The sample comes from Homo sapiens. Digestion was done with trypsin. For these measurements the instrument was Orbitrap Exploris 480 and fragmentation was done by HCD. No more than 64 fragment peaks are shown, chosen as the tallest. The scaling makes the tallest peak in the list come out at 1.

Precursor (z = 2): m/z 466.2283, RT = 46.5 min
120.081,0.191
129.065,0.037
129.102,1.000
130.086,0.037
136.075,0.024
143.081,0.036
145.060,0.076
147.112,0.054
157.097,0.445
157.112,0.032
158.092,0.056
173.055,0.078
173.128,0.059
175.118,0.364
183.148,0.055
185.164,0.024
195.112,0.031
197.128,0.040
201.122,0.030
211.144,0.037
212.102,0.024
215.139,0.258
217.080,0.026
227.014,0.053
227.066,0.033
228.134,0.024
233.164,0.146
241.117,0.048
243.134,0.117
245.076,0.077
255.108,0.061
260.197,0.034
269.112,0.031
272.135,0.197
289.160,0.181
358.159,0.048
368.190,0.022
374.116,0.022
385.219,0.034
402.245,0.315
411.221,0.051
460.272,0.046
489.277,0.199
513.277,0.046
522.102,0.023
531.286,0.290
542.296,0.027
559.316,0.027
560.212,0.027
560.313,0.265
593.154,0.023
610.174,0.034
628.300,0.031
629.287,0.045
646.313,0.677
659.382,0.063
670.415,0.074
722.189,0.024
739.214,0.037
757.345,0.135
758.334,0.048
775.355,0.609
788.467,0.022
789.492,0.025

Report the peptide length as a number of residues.
Number of residues: 7.

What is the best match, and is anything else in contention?
(carb)-LEDELNR - 90%

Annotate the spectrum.
129.102 (a1) | 157.097 (b1) | 158.092 (y1-NH3) | 175.118 (y1) | 215.139 (int. EL-CO) | 217.080 (int. ED-CO) | 227.066 (int. ED-H2O) | 228.134 (int. LN) | 243.134 (int. EL) | 245.076 (int. ED) | 272.135 (y2-NH3) | 289.160 (y2) | 358.159 (int. DEL) | 374.116 (int. EDE) | 385.219 (y3-NH3) | 402.245 (y3) | 513.277 (y4-H2O) | 531.286 (y4) | 628.300 (y5-H2O) | 629.287 (y5-NH3) | 646.313 (y5) | 758.334 (y6-NH3) | 775.355 (y6)